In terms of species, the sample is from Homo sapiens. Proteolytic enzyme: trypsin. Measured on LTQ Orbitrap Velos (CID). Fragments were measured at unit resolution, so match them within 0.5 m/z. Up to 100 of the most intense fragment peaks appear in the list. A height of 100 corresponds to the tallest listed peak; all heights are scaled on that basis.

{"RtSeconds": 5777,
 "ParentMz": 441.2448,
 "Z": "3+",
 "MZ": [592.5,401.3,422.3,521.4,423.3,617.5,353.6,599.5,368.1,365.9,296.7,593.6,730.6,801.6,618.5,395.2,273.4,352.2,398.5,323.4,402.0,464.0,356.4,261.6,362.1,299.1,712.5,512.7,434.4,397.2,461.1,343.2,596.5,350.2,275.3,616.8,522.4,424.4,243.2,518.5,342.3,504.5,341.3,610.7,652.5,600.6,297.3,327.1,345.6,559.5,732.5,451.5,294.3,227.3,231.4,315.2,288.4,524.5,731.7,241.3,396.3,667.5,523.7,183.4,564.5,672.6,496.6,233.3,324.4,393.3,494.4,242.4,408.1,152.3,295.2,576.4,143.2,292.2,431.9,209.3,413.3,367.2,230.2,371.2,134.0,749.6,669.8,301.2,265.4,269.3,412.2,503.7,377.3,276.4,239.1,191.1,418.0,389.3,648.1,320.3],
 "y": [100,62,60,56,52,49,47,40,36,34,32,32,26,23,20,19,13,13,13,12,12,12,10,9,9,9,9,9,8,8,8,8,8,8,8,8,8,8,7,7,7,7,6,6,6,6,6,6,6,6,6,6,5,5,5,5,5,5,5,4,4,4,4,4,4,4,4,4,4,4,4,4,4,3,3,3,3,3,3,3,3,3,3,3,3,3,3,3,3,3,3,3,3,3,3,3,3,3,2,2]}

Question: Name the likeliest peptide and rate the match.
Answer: C[Propionamide]IESLIAVFQK (98%)

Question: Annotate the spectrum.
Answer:
* 261.6 = y4(2+)
* 275.3 = y2
* 296.7 = y5(2+)
* 353.6 = y6(2+)
* 365.9 = b6(2+)
* 401.3 = b7(2+)
* 422.3 = y3
* 521.4 = y4
* 522.4 = y4 13C
* 592.5 = y5
* 593.6 = y5 13C
* 617.5 = b5
* 618.5 = b5 13C
* 712.5 = b6-H2O
* 730.6 = b6
* 731.7 = b6 13C
* 801.6 = b7 or y7-NH3

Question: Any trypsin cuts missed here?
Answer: None present.

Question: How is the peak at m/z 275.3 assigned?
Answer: The peak at m/z 275.3 belongs to y2, i.e. the last 2 residues (QK), charge 1+.